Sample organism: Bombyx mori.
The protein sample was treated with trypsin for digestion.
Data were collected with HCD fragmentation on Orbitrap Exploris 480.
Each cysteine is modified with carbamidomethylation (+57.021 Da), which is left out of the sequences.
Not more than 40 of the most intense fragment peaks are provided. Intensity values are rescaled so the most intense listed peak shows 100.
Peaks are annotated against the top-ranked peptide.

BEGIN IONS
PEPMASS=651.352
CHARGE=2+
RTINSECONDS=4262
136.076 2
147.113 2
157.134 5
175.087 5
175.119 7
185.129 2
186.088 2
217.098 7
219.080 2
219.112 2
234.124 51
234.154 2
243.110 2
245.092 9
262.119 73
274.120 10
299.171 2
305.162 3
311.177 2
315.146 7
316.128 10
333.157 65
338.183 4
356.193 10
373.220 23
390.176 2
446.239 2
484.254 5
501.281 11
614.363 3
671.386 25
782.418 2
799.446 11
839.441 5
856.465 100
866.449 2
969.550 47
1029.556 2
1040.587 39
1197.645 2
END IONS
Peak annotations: 175.119 -> y1 +R; 373.220 -> y3 +PT; 501.281 -> y4 +Q; 614.363 -> y5 +I; 671.386 -> y6 +G; 799.446 -> y7 +Q; 856.465 -> y8 +G; 969.550 -> y9 +I; 1040.587 -> y10 +A; 262.119 -> b2 +NF; 333.157 -> b3 +A; 446.239 -> b4 +I; 356.193 -> y3-NH3; 484.254 -> y4-NH3; 782.418 -> y7-NH3; 839.441 -> y8-NH3; 245.092 -> b2-NH3; 315.146 -> b3-H2O; 316.128 -> b3-NH3; 234.124 -> a2; 305.162 -> a3; 157.134 -> int. AI-CO; 185.129 -> int. AI; 186.088 -> int. GQ; 219.112 -> int. FA; 243.110 -> int. GQG; 299.171 -> int. IGQ
Best match: NFAIGQGIQPTR (confidence 0.99)
PTMs: none; Formula: C57H92N18O17; Cleavages seen: 9 of 11; Protein: 60S ribosomal protein L7a (RpL7A, Q5UAT3); Position in protein: 40-51; Taxon: Bombyx mori; Neutral mass: 1300.689 Da; Order not shown by the fragments: N1-F2, P10-T11